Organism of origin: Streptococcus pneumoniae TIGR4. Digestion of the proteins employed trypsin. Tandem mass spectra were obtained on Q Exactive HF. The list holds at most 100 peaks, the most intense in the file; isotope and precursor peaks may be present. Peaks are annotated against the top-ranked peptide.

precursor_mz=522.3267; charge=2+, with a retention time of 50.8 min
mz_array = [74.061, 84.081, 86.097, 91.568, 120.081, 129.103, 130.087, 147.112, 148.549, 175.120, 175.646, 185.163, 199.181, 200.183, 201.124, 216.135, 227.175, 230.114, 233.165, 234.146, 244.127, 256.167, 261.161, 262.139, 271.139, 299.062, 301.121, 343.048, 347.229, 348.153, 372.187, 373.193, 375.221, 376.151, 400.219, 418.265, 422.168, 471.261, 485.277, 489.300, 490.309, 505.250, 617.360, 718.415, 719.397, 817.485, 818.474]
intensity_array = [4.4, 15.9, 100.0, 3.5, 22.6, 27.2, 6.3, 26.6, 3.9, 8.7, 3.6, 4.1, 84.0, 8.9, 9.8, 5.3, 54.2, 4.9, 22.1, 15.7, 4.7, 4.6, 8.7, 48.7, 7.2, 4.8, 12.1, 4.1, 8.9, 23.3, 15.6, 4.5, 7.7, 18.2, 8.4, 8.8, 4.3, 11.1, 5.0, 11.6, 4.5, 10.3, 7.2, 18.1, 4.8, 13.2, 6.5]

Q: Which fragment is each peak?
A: 86.097 -> immonium L/I, 199.181 -> a2+, 227.175 -> b2+, 129.103 -> y1-H2O+, 147.112 -> y1+, 718.415 -> y7+, 84.081 -> immonium K-NH3, 234.146 -> y2+, 372.187 -> int. TQAA, 817.485 -> y8+, 489.300 -> y5+, 201.124 -> int. VT, 200.183 -> a2+ 13C, 347.229 -> y3+, 418.265 -> y4+, 400.219 -> int. VTQA, 617.360 -> y6+, 271.139 -> int. QAA, 130.087 -> y1-NH3+, 216.135 -> y2-H2O+, 230.114 -> int. TQ, 256.167 -> int. AAI, 373.193 -> int. TQAA 13C, 74.061 -> immonium T

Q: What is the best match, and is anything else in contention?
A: LLVTQAAISK
Confidence: 0.99